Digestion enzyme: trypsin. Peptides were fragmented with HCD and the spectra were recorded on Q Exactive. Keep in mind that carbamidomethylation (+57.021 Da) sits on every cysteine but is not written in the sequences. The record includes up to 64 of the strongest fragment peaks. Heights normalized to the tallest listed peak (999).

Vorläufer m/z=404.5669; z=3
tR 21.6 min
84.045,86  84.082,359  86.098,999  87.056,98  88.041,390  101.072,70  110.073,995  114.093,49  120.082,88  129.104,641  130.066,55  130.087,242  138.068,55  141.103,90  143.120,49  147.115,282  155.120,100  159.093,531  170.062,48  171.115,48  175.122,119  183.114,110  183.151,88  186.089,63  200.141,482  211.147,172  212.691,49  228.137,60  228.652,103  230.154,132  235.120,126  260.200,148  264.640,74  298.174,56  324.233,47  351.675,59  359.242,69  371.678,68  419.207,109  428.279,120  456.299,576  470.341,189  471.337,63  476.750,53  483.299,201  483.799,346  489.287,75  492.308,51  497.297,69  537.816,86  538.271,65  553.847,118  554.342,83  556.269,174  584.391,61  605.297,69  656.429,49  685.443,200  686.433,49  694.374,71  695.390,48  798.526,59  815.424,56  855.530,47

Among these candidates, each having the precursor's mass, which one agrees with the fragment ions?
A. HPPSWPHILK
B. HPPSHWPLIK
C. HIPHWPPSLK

Answer: B, HPPSHWPLIK. Number of matched b and y ions: 8 for A, 10 for B and 4 for C.

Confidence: 99%
Assignments:
- y_1, 147.115
- y_2, 260.200
- y_4, 470.341
- y_5, 656.429
- y_8++, 489.287
- y_9++, 537.816
- b_2, 235.120
- b_4, 419.207
- b_5, 556.269
- b_6++, 371.678
- b_8++, 476.750
- y_1-H2O, 129.104
- y_1-NH3, 130.087
- PLI internal, 324.233
- Imm-K-NH3, 84.082
- Imm-L/I, 86.098
- Imm-H, 110.073
- Imm-W, 159.093